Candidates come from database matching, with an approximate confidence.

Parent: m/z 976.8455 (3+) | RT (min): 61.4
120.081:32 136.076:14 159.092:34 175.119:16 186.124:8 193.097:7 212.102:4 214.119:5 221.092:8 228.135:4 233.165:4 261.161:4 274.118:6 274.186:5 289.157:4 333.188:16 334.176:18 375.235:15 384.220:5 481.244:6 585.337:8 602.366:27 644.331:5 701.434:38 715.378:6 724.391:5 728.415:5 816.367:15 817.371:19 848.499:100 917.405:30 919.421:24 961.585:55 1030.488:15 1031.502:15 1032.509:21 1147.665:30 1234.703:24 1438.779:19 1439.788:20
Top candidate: GYLFMYN[Deamidated]LVQFLGFSWIFVNLTVR
Confidence: 0.55
Close rivals: GYLFMYNLVQ[Deamidated]FLGFSWIFVNLTVR (0.40)
From protein: Very-long-chain (3R)-3-hydroxyacyl-CoA dehydratase 3 (HACD3, Q9P035)
Residues: 148-171
Annotation under the best match:
175.119,y1
274.186,y2
375.235,y3
602.366,y5
701.434,y6
848.499,y7
961.585,y8
1147.665,y9
1234.703,y10
1438.779,y12
221.092,b2
334.176,b3
481.244,b4
585.337,y5-NH3
193.097,a2
186.124,internal-VN-CO
214.119,internal-VN
228.135,internal-VQ
233.165,internal-LF-CO
261.161,internal-LF
274.118,internal-SW
120.081,immonium F
136.076,immonium Y
159.092,immonium W
1439.788,y12 iso1

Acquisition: Species sampled: Homo sapiens. Proteins were cut into peptides with trypsin. Peptides were fragmented with HCD.